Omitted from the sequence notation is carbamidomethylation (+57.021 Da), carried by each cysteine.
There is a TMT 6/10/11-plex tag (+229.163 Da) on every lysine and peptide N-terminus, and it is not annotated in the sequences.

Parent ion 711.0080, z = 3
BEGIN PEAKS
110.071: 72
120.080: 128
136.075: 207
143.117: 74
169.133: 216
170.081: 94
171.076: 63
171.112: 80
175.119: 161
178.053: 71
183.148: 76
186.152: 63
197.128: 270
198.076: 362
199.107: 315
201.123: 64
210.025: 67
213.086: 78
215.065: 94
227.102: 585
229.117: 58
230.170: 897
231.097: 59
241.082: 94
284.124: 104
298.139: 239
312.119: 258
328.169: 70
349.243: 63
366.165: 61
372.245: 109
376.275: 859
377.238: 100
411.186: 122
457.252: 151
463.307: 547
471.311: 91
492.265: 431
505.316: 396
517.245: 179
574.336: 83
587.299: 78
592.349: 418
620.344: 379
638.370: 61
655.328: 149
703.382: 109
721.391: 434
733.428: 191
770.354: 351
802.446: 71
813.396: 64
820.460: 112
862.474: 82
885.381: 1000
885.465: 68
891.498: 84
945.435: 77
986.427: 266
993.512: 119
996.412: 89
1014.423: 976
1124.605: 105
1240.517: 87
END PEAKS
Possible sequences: {"FDYDDEPEAVEESK": "high"}
Mods: only the fixed ones; Calculated monoisotopic mass: 2130.0047 Da; Precursor error: -1.2 ppm; Matched intensity: 66%; Backbone bonds with an ion: 12 of 13; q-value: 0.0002; Order taken from the database: P7-E8
Explained peaks: imm(F) (120.080), imm(Y) (136.075), int. AV-CO (143.117), int. AV (171.112), int. EP-CO (199.107), int. VE-CO (201.123), int. EP (227.102), int. VE (229.117), tag ion (230.170), int. PEA (298.139), a1 (349.243), y1 (376.275), b1 (377.238), y2 (463.307), b2 (492.265), y3-H2O (574.336), y3 (592.349), b3 (655.328), y4-H2O (703.382), y4 (721.391), b4 (770.354), y5-H2O (802.446), y5 (820.460), b5 (885.381), y6 (891.498), a6 (986.427), b6-H2O (996.412), b6 (1014.423), b8 (1240.517)

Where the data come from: The sample was sourced from Homo sapiens. Digestion: trypsin. The experiment used Q Exactive as its mass spectrometer.